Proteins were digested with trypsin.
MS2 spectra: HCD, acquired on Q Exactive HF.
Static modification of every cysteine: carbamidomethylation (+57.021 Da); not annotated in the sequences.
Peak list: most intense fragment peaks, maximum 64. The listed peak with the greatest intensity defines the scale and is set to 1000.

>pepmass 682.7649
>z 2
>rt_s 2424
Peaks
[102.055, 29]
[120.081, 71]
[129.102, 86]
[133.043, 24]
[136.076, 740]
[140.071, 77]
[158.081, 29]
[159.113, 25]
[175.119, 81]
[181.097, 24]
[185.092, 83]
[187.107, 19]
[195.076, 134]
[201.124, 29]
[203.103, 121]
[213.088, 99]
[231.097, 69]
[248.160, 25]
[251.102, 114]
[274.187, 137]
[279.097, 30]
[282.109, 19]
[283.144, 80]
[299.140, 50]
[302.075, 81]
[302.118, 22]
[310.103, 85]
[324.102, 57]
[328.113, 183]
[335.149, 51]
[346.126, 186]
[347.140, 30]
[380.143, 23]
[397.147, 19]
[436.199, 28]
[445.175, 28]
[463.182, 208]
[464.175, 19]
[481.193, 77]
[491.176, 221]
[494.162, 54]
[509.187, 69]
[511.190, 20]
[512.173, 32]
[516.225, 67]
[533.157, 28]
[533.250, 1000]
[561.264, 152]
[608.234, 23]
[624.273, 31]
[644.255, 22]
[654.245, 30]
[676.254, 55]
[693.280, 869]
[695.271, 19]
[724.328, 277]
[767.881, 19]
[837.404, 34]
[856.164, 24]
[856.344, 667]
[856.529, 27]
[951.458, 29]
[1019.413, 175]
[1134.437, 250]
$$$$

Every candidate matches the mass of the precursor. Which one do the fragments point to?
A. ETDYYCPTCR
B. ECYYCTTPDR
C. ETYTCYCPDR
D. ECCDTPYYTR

Selected: A, ETDYYCPTCR.

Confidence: 0.99
Interpreted peaks:
102.055	a1
133.043	immonium C(cam)
136.076	immonium Y
175.119	y1
203.103	a2
213.088	b2-H2O
231.097	b2
251.102	int DY-CO
279.097	int DY
324.102	int YC
328.113	b3-H2O
335.149	y2
346.126	b3
347.140	y5^2+
380.143	int TDY
436.199	y3
481.193	a4
491.176	b4-H2O
509.187	b4
516.225	y4-NH3
533.250	y4
654.245	b5-H2O
676.254	y5-NH3
693.280	y5
856.344	y6
1019.413	y7
1134.437	y8
Probable co-eluting peptide: EGGGNNIYGDDVR (2+), giving y2 274.187, y5 561.264, y6 724.328, y7 837.404, y8 951.458